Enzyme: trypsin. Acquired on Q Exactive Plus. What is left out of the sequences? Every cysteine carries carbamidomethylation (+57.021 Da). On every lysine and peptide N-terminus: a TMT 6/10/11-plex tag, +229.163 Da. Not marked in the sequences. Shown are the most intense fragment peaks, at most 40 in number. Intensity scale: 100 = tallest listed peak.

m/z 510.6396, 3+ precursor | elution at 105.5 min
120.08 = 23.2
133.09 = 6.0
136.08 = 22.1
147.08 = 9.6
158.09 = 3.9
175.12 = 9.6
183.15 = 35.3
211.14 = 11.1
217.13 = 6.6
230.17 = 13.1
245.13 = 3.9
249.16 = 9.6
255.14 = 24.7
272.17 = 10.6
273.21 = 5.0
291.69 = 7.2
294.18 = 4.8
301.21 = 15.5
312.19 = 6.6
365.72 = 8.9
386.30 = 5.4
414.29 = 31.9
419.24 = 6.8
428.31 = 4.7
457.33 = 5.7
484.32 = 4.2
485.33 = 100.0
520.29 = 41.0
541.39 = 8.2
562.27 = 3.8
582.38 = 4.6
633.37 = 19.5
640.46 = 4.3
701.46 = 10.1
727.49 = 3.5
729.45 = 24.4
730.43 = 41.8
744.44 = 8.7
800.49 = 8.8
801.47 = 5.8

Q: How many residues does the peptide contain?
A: The peptide has 12 residues.

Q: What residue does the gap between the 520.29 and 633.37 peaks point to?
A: The residue mass of leucine or isoleucine (L/I) is 113.08, which matches the gap of 113.08.

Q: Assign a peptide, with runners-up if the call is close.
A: ALAPFAPITFPR
Confidence in the match: 99%
Could also be: none

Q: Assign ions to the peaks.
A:
120.08 F immonium
158.09 y1-NH3
175.12 y1
183.15 int PI-CO
211.14 int PI
217.13 int PF-CO
230.17 whole tag
245.13 int PF
255.14 y2-NH3
272.17 y2
273.21 a1
294.18 int PIT-H2O
301.21 b1
312.19 int PIT
365.72 y6(2+)
386.30 a2
414.29 b2
419.24 y3
457.33 a3
485.33 b3
520.29 y4
582.38 b4
633.37 y5
701.46 a5
729.45 b5
730.43 y6
800.49 b6

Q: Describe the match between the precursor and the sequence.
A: Computed m/z 510.6396, giving +0.1 ppm error.

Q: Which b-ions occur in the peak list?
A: b1, b2, b3, b4, b5 and b6.

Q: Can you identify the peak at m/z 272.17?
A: The identity of the m/z 272.17 peak is y2: the last 2 residues (PR), charge 1+.

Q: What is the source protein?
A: Angiotensinogen (AGT, A0A8C0NFU3), residues 278 to 289.